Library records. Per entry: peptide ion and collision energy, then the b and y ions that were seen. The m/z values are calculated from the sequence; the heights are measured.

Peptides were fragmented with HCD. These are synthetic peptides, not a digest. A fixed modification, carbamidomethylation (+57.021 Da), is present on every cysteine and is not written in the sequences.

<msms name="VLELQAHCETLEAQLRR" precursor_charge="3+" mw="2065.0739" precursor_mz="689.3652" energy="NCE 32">
<mz>175.119 213.160 322.204 342.202 455.286 493.791 558.312 638.327 643.400 654.382 706.857 742.375 772.442 806.405 811.896 862.947 927.468 984.010 986.574 1115.617 1275.647</mz>
<intensity>23 50 7 30 5 5 4 22 8 1 53 78 1 63 2 65 100 22 3 1 2</intensity>
<annotation>"y1" "b2" "y5^2+" "b3" "b4" "y8^2+" "y9^2+" "y10^2+" "y5" "b6" "y11^2+" "y12^2+" "y6" "y13^2+" "b14^2+" "y14^2+" "y15^2+" "y16^2+" "y8" "y9" "y10"</annotation>
</msms>

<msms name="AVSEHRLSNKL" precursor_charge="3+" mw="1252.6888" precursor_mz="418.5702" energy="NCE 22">
<mz>171.113 434.262 498.783 542.299 561.804 591.833</mz>
<intensity>9 6 3 100 3 7</intensity>
<annotation>"b2" "y7^2+" "y8^2+" "y9^2+" "b10^2+" "y10^2+"</annotation>
</msms>

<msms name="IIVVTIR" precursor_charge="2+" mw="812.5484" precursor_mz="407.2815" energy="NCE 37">
<mz>175.119 227.175 288.203 389.251 488.319 587.388 700.472</mz>
<intensity>31 19 6 16 36 100 19</intensity>
<annotation>"y1" "b2" "y2" "y3" "y4" "y5" "y6"</annotation>
</msms>

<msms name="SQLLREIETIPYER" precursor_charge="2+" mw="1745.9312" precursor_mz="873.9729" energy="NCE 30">
<mz>175.119 216.098 304.162 329.182 535.796 564.278 598.367 653.344 677.362 709.886 727.410 778.409 907.452 969.536 1020.536 1070.584 1149.579 1183.668 1443.784 1572.827</mz>
<intensity>100 35 4 30 4 74 16 5 7 4 15 56 26 49 21 19 39 95 5 51</intensity>
<annotation>"y1" "b2" "y2" "b3" "b9^2+" "y4" "b5" "y10^2+" "y5" "y11^2+" "b6" "y6" "y7" "b8" "y8" "b9" "y9" "b10" "b12" "b13"</annotation>
</msms>

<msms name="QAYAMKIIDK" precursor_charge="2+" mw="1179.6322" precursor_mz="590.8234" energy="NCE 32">
<mz>147.113 200.103 262.140 363.166 375.224 409.744 488.308 517.771 526.794 616.403 747.443 806.423 818.480 919.507 981.544 1034.534</mz>
<intensity>100 19 41 22 29 15 20 12 19 22 30 9 38 14 49 13</intensity>
<annotation>"y1" "b2" "y2" "b3" "y3" "y7^2+" "y4" "b9^2+" "y9^2+" "y5" "y6" "b7" "y7" "b8" "y8" "b9"</annotation>
</msms>

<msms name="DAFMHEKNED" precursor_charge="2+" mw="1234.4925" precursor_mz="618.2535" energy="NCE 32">
<mz>134.045 187.071 263.087 334.140 377.130 386.167 430.192 451.687 465.180 487.213 505.225 525.221 551.735 560.740 602.239 634.268 731.282 771.327 859.377 902.367 973.420 1049.436 1102.462</mz>
<intensity>24 63 11 100 13 52 4 33 6 28 41 53 41 38 27 39 22 78 17 32 7 11 1</intensity>
<annotation>"y1" "b2" "y2" "b3" "y3" "y6^2+" "b7^2+" "y7^2+" "b4" "b8^2+" "y4" "y8^2+" "b9^2+" "y9^2+" "b5" "y5" "b6" "y6" "b7" "y7" "b8" "y8" "b9"</annotation>
</msms>

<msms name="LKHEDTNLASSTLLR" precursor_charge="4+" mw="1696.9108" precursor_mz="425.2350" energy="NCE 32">
<mz>175.119 201.147 242.186 251.671 288.203 312.161 362.685 379.245 401.287 419.706 476.248 502.335 508.288 511.767 589.367 623.315 676.399 724.362 747.436 838.405 951.489</mz>
<intensity>59 5 5 3 100 5 3 3 95 67 46 49 5 10 36 8 74 5 5 36 8</intensity>
<annotation>"y1" "y3^2+" "b2" "y4^2+" "y2" "b5^2+" "b6^2+" "b3" "y3" "b7^2+" "b8^2+" "y4" "b4" "b9^2+" "y5" "b5" "y6" "b6" "y7" "b7" "b8"</annotation>
</msms>

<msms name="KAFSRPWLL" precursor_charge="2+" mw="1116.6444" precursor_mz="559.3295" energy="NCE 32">
<mz>132.102 200.139 245.186 347.208 434.240 437.240 493.782 528.318 590.341 684.419 687.394 771.451 873.473 918.520 986.557 989.557</mz>
<intensity>8 11 6 3 1 12 28 7 9 5 1 28 8 86 5 100</intensity>
<annotation>"y1" "b2" "y2" "b3" "b4" "b7^2+" "b8^2+" "y4" "b5" "y5" "b6" "y6" "b7" "y7" "b8" "y8"</annotation>
</msms>

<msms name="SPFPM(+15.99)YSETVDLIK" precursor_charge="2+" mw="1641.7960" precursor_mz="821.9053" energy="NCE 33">
<mz>147.113 185.092 260.197 332.160 373.281 429.213 488.308 576.249 587.376 607.802 656.329 688.424 729.863 739.312 778.389 817.467 826.344 904.499 955.387 1056.434 1067.562 1155.503 1214.597 1270.530 1311.650 1383.614 1458.719</mz>
<intensity>25 48 15 20 11 3 10 3 4 2 100 8 14 3 3 7 1 19 4 3 28 1 9 10 28 2 5</intensity>
<annotation>"y1" "b2" "y2" "b3" "y3" "b4" "y4" "b5" "y5" "y10^2+" "y11^2+" "y6" "y12^2+" "b6" "y13^2+" "y7" "b7" "y8" "b8" "b9" "y9" "b10" "y10" "b11" "y11" "b12" "y12"</annotation>
</msms>

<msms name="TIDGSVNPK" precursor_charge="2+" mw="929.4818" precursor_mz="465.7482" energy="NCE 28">
<mz>147.113 215.139 244.166 330.166 358.208 601.330 716.357 829.441</mz>
<intensity>9 15 10 3 5 14 100 3</intensity>
<annotation>"y1" "b2" "y2" "b3" "y3" "y6" "y7" "y8"</annotation>
</msms>

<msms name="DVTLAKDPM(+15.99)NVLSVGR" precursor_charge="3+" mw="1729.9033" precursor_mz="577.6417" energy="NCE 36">
<mz>175.119 215.103 232.140 316.150 331.209 418.241 429.234 494.766 500.271 531.325 616.327 630.393 651.845 708.387 743.393 758.911 840.446 891.472 987.482 988.524 1103.551</mz>
<intensity>15 31 10 18 9 43 4 21 2 100 16 13 8 4 10 3 2 5 3 28 10</intensity>
<annotation>"y1" "b2" "y2" "b3" "y3" "y4" "b4" "y9^2+" "b5" "y5" "y11^2+" "y6" "y12^2+" "y13^2+" "b7" "y14^2+" "b8" "y8" "b9" "y9" "y10"</annotation>
</msms>

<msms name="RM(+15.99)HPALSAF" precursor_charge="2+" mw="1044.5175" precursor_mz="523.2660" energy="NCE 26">
<mz>166.086 237.123 304.144 305.150 324.155 361.692 405.208 437.239 440.727 441.203 538.255 605.329 609.293 722.377 742.388 809.409 880.446</mz>
<intensity>28 28 4 54 13 85 100 10 82 58 3 36 36 40 3 19 16</intensity>
<annotation>"y1" "y2" "b2" "b5^2+" "y3" "b6^2+" "b7^2+" "y4" "b8^2+" "b3" "b4" "y6" "b5" "b6" "y7" "b7" "b8"</annotation>
</msms>

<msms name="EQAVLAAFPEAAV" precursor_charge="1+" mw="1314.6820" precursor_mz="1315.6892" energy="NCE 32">
<mz>189.123 258.108 260.160 329.146 428.214 486.256 541.298 612.335 633.324 683.372 830.441</mz>
<intensity>4 29 6 72 36 100 14 38 39 32 7</intensity>
<annotation>"y2" "b2" "y3" "b3" "b4" "y5" "b5" "b6" "y6" "b7" "b8"</annotation>
</msms>